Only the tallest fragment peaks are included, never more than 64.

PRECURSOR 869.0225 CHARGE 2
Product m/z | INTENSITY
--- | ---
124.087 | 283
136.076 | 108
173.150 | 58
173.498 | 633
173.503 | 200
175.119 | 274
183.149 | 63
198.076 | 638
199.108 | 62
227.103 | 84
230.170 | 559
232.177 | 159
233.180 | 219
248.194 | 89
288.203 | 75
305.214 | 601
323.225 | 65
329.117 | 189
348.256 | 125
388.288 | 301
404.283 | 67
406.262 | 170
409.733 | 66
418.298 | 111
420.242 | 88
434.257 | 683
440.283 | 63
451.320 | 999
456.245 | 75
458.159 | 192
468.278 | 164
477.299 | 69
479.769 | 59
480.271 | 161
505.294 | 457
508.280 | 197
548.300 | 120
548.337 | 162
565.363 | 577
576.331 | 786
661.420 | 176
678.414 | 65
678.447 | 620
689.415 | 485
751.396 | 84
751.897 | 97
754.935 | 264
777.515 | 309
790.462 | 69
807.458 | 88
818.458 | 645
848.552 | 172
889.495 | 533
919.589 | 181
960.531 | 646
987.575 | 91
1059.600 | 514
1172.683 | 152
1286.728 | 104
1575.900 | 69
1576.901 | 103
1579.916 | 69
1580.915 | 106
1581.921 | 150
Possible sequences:
1. (tmtpro)-EAALEAAVLNK(tmtpro) (0.99)
Chemical formula: C65[13C]14H135N15[15N]4O23
Error: -1.4 ppm
Matched intensity: 58%
Bonds covered: 10 of 10
Measured neutral mass: 1736.030 Da
Order not shown by the fragments: none
Ions assigned: 451.32 -> y1, 576.33 -> b3, 434.26 -> b1, 960.53 -> b7, 818.46 -> b5, 678.45 -> y3, 305.21 -> intact tag, 565.36 -> y2, 889.50 -> b6, 1059.60 -> b8, 689.42 -> b4, 505.29 -> b2, 777.52 -> y4, 919.59 -> y6, 661.42 -> y3-NH3, 848.55 -> y5, 406.26 -> a1, 548.34 -> a3, 1172.68 -> b9, 1286.73 -> b10, 477.30 -> a2, 790.46 -> a5

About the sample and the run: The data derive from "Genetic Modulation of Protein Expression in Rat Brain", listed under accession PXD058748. The sample derives from Rattus norvegicus. Recorded for this sample: material: whole brain. Proteins were subjected to digestion with trypsin. Instrument: Orbitrap Fusion; fragmentation: HCD.